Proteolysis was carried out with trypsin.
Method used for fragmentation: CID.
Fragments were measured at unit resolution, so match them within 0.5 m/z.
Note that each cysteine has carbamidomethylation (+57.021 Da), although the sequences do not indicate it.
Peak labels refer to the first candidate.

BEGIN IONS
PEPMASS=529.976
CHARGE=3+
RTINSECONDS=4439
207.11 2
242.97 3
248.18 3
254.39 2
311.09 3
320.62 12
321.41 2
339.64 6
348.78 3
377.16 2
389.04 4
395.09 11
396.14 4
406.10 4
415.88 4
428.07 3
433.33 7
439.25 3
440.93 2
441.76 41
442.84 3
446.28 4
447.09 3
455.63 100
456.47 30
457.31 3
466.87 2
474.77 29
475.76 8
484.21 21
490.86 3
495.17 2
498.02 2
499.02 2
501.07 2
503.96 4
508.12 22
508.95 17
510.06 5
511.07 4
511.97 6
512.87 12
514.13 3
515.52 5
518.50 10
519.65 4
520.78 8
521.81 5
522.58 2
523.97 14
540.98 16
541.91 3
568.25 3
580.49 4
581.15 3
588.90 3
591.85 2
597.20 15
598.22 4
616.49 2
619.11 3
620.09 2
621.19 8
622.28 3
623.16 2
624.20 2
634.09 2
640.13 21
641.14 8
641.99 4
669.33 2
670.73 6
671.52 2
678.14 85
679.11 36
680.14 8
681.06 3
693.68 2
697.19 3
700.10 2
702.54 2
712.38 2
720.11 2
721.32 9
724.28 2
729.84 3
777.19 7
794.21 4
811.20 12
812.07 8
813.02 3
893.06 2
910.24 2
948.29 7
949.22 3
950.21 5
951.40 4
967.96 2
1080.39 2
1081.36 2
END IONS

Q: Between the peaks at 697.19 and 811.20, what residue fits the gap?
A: They sit 114.01 apart, and that matches asparagine (N) (residue mass 114.04).

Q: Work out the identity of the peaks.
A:
395.09 y3
508.12 y4
621.19 y5
678.14 y6
777.19 y7
389.04 y7(2+)
948.29 y9
474.77 y9(2+)
428.07 b4
640.13 b6
320.62 b6(2+)
697.19 b7
811.20 b8
455.63 b9(2+)
484.21 b10(2+)
1080.39 b11
597.20 b12(2+)
721.32 b14(2+)
540.98 b5 or b11(2+)
396.14 y3 isotope
622.28 y5 isotope
641.14 b6 isotope
679.11 y6 isotope
812.07 b8 isotope
949.22 y9 isotope
1081.36 b11 isotope

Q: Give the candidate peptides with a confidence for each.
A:
  LADQLVGNVGLIFTK | 99%

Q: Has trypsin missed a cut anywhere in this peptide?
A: Count: 0.